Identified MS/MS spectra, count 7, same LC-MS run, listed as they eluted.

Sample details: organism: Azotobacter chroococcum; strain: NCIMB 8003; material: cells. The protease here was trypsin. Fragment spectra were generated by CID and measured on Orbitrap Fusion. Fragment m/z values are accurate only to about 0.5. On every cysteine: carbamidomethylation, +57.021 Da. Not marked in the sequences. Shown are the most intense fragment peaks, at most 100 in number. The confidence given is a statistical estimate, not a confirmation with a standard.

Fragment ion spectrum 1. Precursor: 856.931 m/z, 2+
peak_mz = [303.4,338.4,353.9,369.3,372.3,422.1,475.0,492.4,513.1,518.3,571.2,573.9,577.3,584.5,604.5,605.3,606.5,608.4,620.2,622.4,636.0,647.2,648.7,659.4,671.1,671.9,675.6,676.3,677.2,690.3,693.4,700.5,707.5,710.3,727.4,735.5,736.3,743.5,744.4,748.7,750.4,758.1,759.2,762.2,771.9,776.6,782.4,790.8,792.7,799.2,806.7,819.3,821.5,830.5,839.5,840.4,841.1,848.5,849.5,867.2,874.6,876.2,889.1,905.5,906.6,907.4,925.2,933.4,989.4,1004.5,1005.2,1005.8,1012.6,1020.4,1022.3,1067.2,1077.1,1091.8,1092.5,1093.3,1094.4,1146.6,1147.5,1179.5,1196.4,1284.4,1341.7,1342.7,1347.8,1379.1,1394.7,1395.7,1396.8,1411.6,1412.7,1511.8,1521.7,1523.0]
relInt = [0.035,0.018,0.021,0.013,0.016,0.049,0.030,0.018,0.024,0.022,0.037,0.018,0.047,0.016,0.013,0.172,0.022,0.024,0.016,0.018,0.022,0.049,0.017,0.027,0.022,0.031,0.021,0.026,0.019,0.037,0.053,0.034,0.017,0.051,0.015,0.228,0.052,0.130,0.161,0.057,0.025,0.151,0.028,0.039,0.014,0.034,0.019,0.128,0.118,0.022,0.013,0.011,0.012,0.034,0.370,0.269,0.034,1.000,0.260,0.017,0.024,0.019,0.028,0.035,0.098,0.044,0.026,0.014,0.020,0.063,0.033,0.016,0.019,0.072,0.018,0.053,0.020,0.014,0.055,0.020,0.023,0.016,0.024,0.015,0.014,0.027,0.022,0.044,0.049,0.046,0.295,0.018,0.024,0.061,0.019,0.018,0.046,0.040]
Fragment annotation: {"518.3": "y5", "690.3": "y7 +AT", "1020.4": "y10 +DNT", "1341.7": "y13 +HLA", "735.5": "y14^2 +K", "792.7": "y15^2 +D", "693.4": "b6", "1094.4": "b10", "605.3": "b5-17", "676.3": "b6-17", "1521.7": "b15-17", "606.5": "b5-17 iso1"}
Plausible peptides:
1. QDKHLADNTATSQGAR, 0.99
PTMs: none; Elemental formula: C68H113N25O27; Monoisotopic mass: 1711.8238 Da; Explained intensity: 15%; Cleavages seen: 7 of 15; Precursor neutral mass: 1711.847 Da

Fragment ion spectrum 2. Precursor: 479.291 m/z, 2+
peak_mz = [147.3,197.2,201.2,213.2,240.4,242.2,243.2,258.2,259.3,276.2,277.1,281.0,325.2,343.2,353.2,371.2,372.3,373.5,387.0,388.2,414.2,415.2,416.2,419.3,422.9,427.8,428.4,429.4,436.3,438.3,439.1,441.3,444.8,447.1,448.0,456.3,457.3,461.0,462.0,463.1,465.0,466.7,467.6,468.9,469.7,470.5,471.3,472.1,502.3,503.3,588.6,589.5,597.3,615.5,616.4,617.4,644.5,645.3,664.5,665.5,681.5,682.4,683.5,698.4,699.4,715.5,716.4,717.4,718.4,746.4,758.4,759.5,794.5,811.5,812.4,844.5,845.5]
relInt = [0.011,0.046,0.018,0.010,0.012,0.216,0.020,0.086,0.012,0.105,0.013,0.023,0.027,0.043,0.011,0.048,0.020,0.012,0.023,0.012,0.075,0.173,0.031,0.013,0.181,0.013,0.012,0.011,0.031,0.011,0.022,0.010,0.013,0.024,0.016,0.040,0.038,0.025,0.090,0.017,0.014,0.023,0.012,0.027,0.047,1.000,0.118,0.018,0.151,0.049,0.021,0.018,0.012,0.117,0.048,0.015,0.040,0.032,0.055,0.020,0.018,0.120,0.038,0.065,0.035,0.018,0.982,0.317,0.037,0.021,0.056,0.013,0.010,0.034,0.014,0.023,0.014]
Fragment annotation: {"276.2": "y2 +EK", "502.3": "y4 +PE", "615.5": "y5 +L", "716.4": "y6 +T", "844.5": "y7 +K", "422.9": "y7^2", "242.2": "b2 +IK", "343.2": "b3 +T", "456.3": "b4 +L", "682.4": "b6 +PE", "811.5": "b7 +E", "258.2": "y2-18", "698.4": "y6-18", "325.2": "b3-18", "664.5": "b6-18", "470.5": "precursor-18^2", "503.3": "y4 iso1", "616.4": "y5 iso1", "683.5": "b6 iso1", "717.4": "y6 iso1", "812.4": "b7 iso1", "845.5": "y7 iso1"}
Plausible peptides:
1. IKTLPEEK, 0.99
PTMs: none; Elemental formula: C43H76N10O14; Monoisotopic mass: 956.5542 Da; Explained intensity: 71%; Cleavages seen: 6 of 7; Precursor neutral mass: 956.567 Da

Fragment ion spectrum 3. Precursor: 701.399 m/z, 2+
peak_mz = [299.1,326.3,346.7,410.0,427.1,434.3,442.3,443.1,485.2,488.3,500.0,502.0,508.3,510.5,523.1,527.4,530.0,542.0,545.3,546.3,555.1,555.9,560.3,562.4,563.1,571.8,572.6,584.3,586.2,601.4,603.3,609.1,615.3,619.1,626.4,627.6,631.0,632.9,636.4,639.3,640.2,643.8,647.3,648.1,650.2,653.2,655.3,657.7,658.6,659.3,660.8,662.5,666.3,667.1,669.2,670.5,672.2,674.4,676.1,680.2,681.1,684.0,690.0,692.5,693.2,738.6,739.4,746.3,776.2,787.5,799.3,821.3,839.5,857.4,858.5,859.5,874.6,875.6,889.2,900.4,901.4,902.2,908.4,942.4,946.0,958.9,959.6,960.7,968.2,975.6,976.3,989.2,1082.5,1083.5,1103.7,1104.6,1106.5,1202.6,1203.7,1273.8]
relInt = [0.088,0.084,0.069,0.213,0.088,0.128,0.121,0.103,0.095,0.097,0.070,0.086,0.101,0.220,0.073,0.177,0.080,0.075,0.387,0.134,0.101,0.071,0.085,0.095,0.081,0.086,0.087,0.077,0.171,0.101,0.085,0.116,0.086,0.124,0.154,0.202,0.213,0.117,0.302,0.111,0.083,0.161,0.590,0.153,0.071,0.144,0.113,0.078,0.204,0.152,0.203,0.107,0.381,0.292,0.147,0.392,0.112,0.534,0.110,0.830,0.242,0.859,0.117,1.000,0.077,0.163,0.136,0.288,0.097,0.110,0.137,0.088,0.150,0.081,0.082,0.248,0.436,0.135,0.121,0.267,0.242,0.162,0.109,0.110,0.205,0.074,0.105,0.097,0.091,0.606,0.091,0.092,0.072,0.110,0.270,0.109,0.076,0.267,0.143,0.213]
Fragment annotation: {"488.3": "y4", "545.3": "y5 +G", "674.4": "y6 +E", "787.5": "y7 +L", "874.6": "y8 +S", "975.6": "y9 +T", "1103.7": "y10 +Q", "1202.6": "y11 +V", "1273.8": "y12 +A", "615.3": "b6", "527.4": "y5-18", "692.5": "precursor-18^2", "693.2": "precursor-17^2", "546.3": "y5 iso1", "875.6": "y8 iso1", "1104.6": "y10 iso1", "1203.7": "y11 iso1"}
Plausible peptides:
1. KAVQTSLEGLAER, 0.99
PTMs: none; Elemental formula: C59H104N18O21; Monoisotopic mass: 1400.7623 Da; Explained intensity: 27%; Cleavages seen: 9 of 12; Precursor neutral mass: 1400.783 Da

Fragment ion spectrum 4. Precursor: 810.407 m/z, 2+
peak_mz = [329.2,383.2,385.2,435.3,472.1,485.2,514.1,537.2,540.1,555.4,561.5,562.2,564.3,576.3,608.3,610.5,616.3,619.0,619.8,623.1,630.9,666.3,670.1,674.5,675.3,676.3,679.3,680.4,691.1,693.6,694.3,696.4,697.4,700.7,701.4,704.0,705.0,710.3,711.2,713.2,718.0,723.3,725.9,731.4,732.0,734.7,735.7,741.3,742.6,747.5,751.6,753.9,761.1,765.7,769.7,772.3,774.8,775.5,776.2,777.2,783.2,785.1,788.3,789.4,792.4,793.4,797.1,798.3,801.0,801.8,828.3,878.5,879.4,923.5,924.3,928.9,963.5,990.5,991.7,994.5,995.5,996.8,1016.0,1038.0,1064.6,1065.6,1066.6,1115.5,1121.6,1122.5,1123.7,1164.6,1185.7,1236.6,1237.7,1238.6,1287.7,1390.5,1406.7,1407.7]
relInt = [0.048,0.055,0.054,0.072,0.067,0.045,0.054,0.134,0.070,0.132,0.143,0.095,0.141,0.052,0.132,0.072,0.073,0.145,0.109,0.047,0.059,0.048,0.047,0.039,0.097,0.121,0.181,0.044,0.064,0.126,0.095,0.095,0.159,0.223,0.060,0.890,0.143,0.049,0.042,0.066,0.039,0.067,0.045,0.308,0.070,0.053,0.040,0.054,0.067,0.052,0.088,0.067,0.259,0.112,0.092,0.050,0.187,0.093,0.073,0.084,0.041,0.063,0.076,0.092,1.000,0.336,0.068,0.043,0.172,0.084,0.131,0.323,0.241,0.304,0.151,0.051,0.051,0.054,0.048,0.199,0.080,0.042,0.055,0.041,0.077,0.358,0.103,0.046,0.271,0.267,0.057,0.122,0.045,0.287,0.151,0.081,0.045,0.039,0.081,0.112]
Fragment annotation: {"792.4": "y7", "923.5": "y8 +M", "994.5": "y9 +A", "1065.6": "y10 +A", "1164.6": "y11 +V", "731.4": "y14^2 +PEA", "385.2": "b4", "555.4": "b6 +AV", "697.4": "b8 +AA", "828.3": "b9 +M", "1287.7": "b13", "537.2": "b6-18", "608.3": "b7-18", "679.3": "b8-18", "680.4": "b8-18 iso1", "793.4": "y7 iso1", "924.3": "y8 iso1", "995.5": "y9 iso1", "1066.6": "y10 iso1"}
Plausible peptides:
1. GTPEAVAAMPQSFTGR, 0.99
PTMs: none; Elemental formula: C69H110N20O23S; Monoisotopic mass: 1618.7773 Da; Explained intensity: 33%; Cleavages seen: 8 of 15; Precursor neutral mass: 1618.799 Da

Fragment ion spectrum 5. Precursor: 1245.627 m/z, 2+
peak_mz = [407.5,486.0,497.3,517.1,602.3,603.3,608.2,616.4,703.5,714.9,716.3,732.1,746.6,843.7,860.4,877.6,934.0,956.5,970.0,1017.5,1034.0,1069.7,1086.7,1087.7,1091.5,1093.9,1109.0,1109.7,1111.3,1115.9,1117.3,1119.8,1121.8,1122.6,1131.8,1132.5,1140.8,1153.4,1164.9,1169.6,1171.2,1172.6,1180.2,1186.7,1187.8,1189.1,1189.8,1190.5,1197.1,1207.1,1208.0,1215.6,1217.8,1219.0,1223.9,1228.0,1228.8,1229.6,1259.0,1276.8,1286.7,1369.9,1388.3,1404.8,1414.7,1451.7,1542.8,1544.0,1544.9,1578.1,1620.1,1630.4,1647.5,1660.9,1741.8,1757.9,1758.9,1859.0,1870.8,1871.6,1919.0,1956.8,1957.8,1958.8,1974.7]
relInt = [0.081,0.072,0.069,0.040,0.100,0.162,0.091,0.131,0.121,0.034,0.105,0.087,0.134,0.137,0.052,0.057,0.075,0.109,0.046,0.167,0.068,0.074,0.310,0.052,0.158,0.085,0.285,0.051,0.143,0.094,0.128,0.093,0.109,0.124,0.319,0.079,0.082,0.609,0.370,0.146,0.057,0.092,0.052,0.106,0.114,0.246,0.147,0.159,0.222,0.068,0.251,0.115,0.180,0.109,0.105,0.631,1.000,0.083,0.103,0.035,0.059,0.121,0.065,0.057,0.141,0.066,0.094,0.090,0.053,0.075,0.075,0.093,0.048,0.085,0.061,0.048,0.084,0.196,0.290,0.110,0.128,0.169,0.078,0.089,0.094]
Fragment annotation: {"517.1": "y5", "616.4": "y6 +V", "843.7": "y8 +QV", "1086.7": "y10 +GW", "1215.6": "y11 +E", "1286.7": "y12 +A", "1414.7": "y13 +Q", "1542.8": "y14 +Q", "1741.8": "y16 +QA", "1870.8": "y17 +E", "1034.0": "y19^2 +PV", "1153.4": "y21^2 +HT", "877.6": "b8", "1404.8": "b13", "1069.7": "y10-17", "602.3": "b6-18", "603.3": "b6-17", "860.4": "b8-17", "1186.7": "b11-18", "1757.9": "b16-18", "1758.9": "b16-17", "1956.8": "b18-17", "1087.7": "y10 iso1", "1544.0": "y14 iso1", "1957.8": "b18-17 iso1"}
Plausible peptides:
1. QGHTPVEQAQQAEGWQVVEAAAR, 0.99
PTMs: none; Elemental formula: C106H164N34O36; Monoisotopic mass: 2489.2047 Da; Explained intensity: 27%; Cleavages seen: 13 of 22; Precursor neutral mass: 2489.239 Da

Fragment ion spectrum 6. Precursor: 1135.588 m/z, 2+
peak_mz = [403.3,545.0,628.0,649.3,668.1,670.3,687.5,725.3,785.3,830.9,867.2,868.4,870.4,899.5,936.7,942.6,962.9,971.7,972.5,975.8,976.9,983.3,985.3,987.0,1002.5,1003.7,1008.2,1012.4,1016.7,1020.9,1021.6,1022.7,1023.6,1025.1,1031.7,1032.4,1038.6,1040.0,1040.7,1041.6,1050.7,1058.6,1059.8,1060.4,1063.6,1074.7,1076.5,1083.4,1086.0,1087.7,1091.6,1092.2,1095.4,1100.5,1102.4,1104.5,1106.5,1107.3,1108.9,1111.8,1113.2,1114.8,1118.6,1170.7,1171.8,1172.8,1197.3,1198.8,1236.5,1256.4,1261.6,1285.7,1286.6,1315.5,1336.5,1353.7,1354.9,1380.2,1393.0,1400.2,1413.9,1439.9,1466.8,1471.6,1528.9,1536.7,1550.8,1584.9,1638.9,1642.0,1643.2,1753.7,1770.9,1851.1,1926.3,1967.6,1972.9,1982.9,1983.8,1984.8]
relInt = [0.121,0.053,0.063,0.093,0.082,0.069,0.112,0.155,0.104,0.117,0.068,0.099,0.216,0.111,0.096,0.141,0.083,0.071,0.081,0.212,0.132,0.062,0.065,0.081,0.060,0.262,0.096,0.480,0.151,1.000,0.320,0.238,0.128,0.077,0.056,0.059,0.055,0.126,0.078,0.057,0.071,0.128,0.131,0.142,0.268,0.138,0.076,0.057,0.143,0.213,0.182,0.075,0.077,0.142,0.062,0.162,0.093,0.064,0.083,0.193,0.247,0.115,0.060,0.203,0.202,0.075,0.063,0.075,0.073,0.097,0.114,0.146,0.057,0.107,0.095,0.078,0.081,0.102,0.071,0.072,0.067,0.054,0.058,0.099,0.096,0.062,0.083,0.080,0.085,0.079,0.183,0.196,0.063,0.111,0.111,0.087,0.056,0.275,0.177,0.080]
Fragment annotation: {"403.3": "y3 +DIR", "687.5": "y6 +GKV", "899.5": "y8 +LV", "1170.7": "y11 +ISA", "1285.7": "y12 +D", "1413.9": "y13 +Q", "1642.0": "y15 +NN", "1770.9": "y16 +E", "1020.9": "y19^2 +PGD", "985.3": "b9", "1100.5": "b10 +D", "1982.9": "b19", "670.3": "y6-17", "1040.7": "y10-17", "725.3": "b7-18", "1083.4": "b10-17", "1353.7": "b13-18", "1466.8": "b14-18", "1041.6": "y10-17 iso1", "1286.6": "y12 iso1", "1983.8": "b19 iso1"}
Plausible peptides:
1. TEPGDENNQDISALVGKVDIR, 0.90
PTMs: none; Elemental formula: C94H156N28O37; Monoisotopic mass: 2269.1186 Da; Explained intensity: 25%; Cleavages seen: 10 of 20; Precursor neutral mass: 2269.161 Da

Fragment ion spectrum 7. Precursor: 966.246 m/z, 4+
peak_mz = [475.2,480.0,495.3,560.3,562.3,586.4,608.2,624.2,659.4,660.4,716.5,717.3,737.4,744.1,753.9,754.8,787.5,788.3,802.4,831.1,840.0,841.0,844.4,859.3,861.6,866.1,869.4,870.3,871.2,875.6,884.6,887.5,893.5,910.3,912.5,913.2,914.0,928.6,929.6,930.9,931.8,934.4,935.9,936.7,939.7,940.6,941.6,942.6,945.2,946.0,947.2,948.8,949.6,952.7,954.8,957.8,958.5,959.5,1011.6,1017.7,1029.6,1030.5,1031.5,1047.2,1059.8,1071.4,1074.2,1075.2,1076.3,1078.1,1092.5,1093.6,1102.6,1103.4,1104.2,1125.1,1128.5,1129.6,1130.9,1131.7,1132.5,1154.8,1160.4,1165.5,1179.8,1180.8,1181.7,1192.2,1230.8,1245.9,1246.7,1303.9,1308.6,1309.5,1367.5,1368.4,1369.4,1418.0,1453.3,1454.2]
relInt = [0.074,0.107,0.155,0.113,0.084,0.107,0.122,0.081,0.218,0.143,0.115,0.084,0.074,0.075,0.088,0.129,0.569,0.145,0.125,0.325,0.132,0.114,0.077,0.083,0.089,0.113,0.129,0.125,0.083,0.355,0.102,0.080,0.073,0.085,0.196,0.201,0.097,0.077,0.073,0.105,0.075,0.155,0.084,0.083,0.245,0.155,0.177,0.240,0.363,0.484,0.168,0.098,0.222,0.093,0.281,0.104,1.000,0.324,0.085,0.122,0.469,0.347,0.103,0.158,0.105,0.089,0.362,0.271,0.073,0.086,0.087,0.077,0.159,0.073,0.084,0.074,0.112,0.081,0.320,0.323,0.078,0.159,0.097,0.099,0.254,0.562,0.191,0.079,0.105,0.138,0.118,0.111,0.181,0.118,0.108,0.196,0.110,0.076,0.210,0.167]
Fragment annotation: {"560.3": "y5", "659.4": "y6 +V", "861.6": "y8 +SD", "958.5": "y9 +P", "1029.6": "y10 +A", "1128.5": "y11 +V", "887.5": "b16^2", "935.9": "b17^2 +P", "1017.7": "b18^2 +Y", "1074.2": "b19^2 +I", "1130.9": "b20^2 +L", "787.5": "b21^3 +V", "1245.9": "b22^2 +M", "831.1": "b22^3", "945.2": "b25^3 +DEV", "1192.2": "b33^3", "844.4": "y8-17", "959.5": "y9 iso1", "1030.5": "y10 iso1"}
Plausible peptides:
1. VLAHLCGVEAPREPDEPYILVMDEVAPSDVASLNR, 0.99
PTMs: only the fixed ones; Elemental formula: C168H269N45O55S2; Monoisotopic mass: 3860.9077 Da; Explained intensity: 31%; Cleavages seen: 14 of 34; Precursor neutral mass: 3860.955 Da